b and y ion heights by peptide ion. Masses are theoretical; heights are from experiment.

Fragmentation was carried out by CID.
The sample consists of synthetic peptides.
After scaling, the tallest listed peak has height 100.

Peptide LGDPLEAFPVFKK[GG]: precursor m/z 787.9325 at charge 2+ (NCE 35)
BEGIN PEAKS
mz=261.156 | i=7 | id=y1
mz=286.140 | i=1 | id=b3
mz=383.193 | i=2 | id=b4
mz=389.251 | i=13 | id=y2
mz=440.258 | i=2 | id=y6²⁺
mz=475.777 | i=5 | id=y7²⁺
mz=496.277 | i=8 | id=b5
mz=536.319 | i=14 | id=y3
mz=540.298 | i=1 | id=y8²⁺
mz=596.840 | i=1 | id=y9²⁺
mz=625.319 | i=20 | id=b6
mz=635.388 | i=3 | id=y4
mz=645.366 | i=67 | id=y10²⁺
mz=657.858 | i=5 | id=b12²⁺
mz=696.356 | i=30 | id=b7
mz=702.880 | i=8 | id=y11²⁺
mz=731.390 | i=11 | id=y12²⁺
mz=732.440 | i=100 | id=y5
mz=843.425 | i=54 | id=b8
mz=879.509 | i=47 | id=y6
mz=940.477 | i=1 | id=b9
mz=950.546 | i=36 | id=y7
mz=1039.546 | i=7 | id=b10
mz=1079.588 | i=17 | id=y8
mz=1186.614 | i=9 | id=b11
mz=1192.672 | i=3 | id=y9
mz=1289.725 | i=4 | id=y10
mz=1314.709 | i=5 | id=b12
END PEAKS

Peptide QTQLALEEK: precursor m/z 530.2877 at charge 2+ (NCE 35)
BEGIN PEAKS
mz=230.114 | i=4 | id=b2
mz=276.155 | i=12 | id=y2
mz=358.172 | i=2 | id=b3
mz=405.198 | i=45 | id=y3
mz=415.735 | i=5 | id=y7²⁺
mz=471.256 | i=3 | id=b4
mz=518.282 | i=60 | id=y4
mz=542.293 | i=1 | id=b5
mz=589.319 | i=100 | id=y5
mz=655.377 | i=3 | id=b6
mz=702.403 | i=31 | id=y6
mz=784.420 | i=4 | id=b7
mz=830.462 | i=18 | id=y7
mz=913.463 | i=2 | id=b8
mz=931.509 | i=2 | id=y8
END PEAKS

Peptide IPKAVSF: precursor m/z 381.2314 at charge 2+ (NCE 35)
BEGIN PEAKS
mz=166.086 | i=21 | id=y1
mz=211.144 | i=7 | id=b2
mz=253.118 | i=13 | id=y2
mz=298.692 | i=4 | id=b6²⁺
mz=324.689 | i=95 | id=y6²⁺
mz=339.239 | i=1 | id=b3
mz=423.224 | i=2 | id=y4
mz=509.345 | i=13 | id=b5
mz=551.319 | i=25 | id=y5
mz=596.377 | i=26 | id=b6
mz=648.372 | i=100 | id=y6
END PEAKS

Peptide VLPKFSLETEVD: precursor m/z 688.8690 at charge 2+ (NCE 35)
BEGIN PEAKS
mz=213.160 | i=3 | id=b2
mz=233.113 | i=4 | id=y2
mz=393.250 | i=2 | id=b7²⁺
mz=457.771 | i=2 | id=b8²⁺
mz=463.203 | i=5 | id=y4
mz=508.295 | i=1 | id=b9²⁺
mz=572.816 | i=39 | id=b10²⁺
mz=582.793 | i=100 | id=y10²⁺
mz=585.376 | i=2 | id=b5
mz=592.246 | i=5 | id=y5
mz=622.350 | i=62 | id=b11²⁺
mz=639.335 | i=2 | id=y11²⁺
mz=672.408 | i=7 | id=b6
mz=705.330 | i=2 | id=y6
mz=785.492 | i=6 | id=b7
mz=792.362 | i=1 | id=y7
mz=914.535 | i=11 | id=b8
mz=939.431 | i=3 | id=y8
mz=1015.582 | i=3 | id=b9
mz=1144.625 | i=24 | id=b10
mz=1164.578 | i=15 | id=y10
END PEAKS

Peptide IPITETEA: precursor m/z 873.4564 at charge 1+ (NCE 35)
BEGIN PEAKS
mz=320.145 | i=6 | id=y3
mz=324.228 | i=7 | id=b3
mz=425.276 | i=16 | id=b4
mz=550.235 | i=15 | id=y5
mz=554.318 | i=40 | id=b5
mz=655.366 | i=36 | id=b6
mz=663.320 | i=2 | id=y6
mz=760.372 | i=42 | id=y7
mz=784.409 | i=100 | id=b7
END PEAKS